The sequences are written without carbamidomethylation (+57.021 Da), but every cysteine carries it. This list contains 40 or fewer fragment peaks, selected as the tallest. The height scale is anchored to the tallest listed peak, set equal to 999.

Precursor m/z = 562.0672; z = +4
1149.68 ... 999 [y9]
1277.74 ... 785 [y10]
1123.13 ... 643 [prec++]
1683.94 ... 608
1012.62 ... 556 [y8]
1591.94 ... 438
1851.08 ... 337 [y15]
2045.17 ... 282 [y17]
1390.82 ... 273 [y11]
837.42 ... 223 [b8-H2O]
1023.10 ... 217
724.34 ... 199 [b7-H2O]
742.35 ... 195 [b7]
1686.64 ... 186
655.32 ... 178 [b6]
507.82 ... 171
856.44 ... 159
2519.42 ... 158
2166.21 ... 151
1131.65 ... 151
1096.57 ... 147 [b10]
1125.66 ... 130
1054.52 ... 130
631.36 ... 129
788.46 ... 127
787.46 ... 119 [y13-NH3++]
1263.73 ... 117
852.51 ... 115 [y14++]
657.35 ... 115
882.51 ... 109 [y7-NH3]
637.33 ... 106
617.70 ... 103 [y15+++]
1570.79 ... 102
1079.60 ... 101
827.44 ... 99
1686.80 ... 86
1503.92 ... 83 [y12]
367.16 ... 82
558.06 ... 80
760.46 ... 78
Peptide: AEGHFLSILQHLLLIRNDR
P(correct): 0.99
Mods: none
Molecular formula: C101H165N31O27
Explained intensity: 59%
Backbone bonds with an ion: 9 of 18
Organism: Mus musculus
Measured neutral mass: 2244.240 Da

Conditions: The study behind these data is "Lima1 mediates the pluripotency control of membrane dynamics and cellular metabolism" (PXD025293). The sample was prepared from Mus musculus. Sample conditions: treatment: proximity-dependent biotinylation of Lima1 interactors; extract: anti-biotin antibody enrichment of biotinylated peptides. The peptides come from proteins digested with trypsin. Spectra were acquired on timsTOF Pro. Processing: isotope clusters collapsed and converted to charge 1; other peaks left as measured.